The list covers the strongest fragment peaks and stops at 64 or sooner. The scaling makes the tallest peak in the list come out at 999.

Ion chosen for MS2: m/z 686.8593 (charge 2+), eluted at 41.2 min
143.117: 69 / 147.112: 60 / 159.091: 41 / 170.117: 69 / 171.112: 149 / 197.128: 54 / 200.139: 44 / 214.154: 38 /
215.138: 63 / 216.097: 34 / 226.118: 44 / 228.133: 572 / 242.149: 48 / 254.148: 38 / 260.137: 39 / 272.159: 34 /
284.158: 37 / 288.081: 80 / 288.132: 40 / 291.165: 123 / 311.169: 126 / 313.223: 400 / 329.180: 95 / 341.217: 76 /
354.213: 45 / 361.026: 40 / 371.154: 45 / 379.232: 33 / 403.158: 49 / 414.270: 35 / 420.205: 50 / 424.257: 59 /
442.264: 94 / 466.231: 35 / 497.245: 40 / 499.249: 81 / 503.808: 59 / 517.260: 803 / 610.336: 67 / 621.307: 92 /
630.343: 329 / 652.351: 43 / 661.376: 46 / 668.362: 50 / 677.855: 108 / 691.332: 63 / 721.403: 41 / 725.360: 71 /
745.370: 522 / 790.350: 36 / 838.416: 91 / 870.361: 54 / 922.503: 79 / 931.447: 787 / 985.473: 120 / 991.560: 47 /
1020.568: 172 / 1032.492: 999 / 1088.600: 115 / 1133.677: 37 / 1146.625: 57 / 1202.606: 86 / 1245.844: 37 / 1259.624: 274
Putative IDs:
#1 LGGLTWDLPEGSK: 99%
Modifications: none
Precursor error: +0.4 ppm
Matched intensity: 78%
Order not fixed by the main ion series: G11-S12
Assigned peaks: 143.117 = a2; 147.112 = y1; 159.091 = immonium W; 171.112 = b2; 197.128 = int LT-H2O; 200.139 = a3; 215.138 = int LT; 228.133 = b3; 254.148 = int GLT-H2O; 260.137 = int TW-CO; 272.159 = int GLT; 288.132 = int TW; 291.165 = y3; 313.223 = a4; 329.180 = int GGLT; 341.217 = b4; 371.154 = int PEGS; 403.158 = int TWD; 414.270 = a5; 420.205 = y4; 424.257 = b5-H2O; 442.264 = b5; 466.231 = y8++; 499.249 = y5-H2O; 517.260 = y5; 610.336 = b6-H2O; 621.307 = y12-H2O++; 630.343 = y6; 677.855 = parent-H2O++; 725.360 = b7-H2O; 745.370 = y7; 931.447 = y8; 1032.492 = y9; 1202.606 = y11; 1259.624 = y12

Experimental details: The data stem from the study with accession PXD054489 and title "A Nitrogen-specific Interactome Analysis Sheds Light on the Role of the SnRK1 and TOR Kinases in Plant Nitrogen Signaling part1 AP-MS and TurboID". The sample comes from Arabidopsis thaliana. The sample: strain: PSB-D cell culture; material: cell suspension culture cells. enzyme=trypsin. Note that the instrument was Q Exactive.